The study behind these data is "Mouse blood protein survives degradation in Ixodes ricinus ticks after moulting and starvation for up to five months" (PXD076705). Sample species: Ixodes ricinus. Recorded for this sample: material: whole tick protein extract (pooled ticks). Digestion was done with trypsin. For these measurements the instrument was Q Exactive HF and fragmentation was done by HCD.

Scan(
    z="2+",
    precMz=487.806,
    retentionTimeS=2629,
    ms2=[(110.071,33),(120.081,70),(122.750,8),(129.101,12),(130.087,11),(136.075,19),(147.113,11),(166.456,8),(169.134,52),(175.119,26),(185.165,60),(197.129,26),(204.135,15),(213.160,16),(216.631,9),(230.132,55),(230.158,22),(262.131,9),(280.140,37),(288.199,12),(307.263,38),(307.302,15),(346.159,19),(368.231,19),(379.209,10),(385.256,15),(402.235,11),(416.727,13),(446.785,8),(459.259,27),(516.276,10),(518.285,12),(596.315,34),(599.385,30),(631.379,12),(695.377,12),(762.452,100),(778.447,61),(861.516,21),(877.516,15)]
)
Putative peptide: IVYTLPLR (99%)
Chemical formula: C47H79N11O11 | Explained intensity: 35% | Bonds covered: 6 of 7 | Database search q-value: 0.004 | From protein: Putative cuticlin (A0A147BR43) | Protein's organism: Ixodes ricinus
Fragment assignments:
- y6, 762.452
- a2, 185.165
- y5, 599.385
- b4-H2O, 459.259
- y1, 175.119
- y7, 861.516
- Y immonium, 136.075
- y3-NH3, 368.231
- b2, 213.160
- y3, 385.256
- y2, 288.199